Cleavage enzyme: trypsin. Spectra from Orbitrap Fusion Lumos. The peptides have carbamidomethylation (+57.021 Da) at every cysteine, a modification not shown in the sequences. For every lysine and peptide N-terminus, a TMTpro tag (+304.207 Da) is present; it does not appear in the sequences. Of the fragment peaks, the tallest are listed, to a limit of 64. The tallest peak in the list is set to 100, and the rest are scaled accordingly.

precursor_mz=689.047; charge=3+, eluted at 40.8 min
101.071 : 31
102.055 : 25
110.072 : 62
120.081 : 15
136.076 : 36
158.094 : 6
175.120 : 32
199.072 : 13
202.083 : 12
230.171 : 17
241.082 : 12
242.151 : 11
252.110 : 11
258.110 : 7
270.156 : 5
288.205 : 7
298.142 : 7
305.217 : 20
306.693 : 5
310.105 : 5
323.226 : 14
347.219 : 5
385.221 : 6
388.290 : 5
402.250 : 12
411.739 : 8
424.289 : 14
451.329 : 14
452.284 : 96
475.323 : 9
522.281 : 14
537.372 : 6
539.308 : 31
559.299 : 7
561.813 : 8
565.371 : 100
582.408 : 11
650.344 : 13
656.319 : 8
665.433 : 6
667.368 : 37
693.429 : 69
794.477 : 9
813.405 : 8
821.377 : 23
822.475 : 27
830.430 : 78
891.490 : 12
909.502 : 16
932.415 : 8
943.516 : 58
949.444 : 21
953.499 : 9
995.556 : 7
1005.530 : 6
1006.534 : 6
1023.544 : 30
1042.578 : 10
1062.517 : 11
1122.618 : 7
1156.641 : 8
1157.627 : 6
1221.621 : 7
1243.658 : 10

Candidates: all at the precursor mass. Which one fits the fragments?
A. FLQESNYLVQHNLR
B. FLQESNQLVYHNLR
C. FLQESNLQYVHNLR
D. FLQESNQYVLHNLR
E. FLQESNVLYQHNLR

Candidate E: FLQESNVLYQHNLR.

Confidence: almost certain, 99%
Peak identities: {"imm. Q": 101.071, "imm. E": 102.055, "imm. H": 110.072, "imm. F": 120.081, "imm. Y": 136.076, "y1-NH3": 158.094, "y1": 175.120, "internal SN": 202.083, "internal LQ": 242.151, "internal HN": 252.110, "internal QE": 258.110, "y4++": 270.156, "y2": 288.205, "cleaved tag": 305.217, "y3-NH3": 385.221, "y3": 402.250, "a1": 424.289, "b1": 452.284, "y4-NH3": 522.281, "a2": 537.372, "y4": 539.308, "b2": 565.371, "y5-NH3": 650.344, "a3": 665.433, "y5": 667.368, "b3": 693.429, "a4": 794.477, "y6-NH3": 813.405, "b4": 822.475, "y6": 830.430, "b5-H2O": 891.490, "b5": 909.502, "y7": 943.516, "a6": 995.556, "b6-H2O": 1005.530, "b6-H2O isotope": 1006.534, "b6": 1023.544, "y8": 1042.578, "b7": 1122.618, "y9": 1156.641, "y10": 1243.658}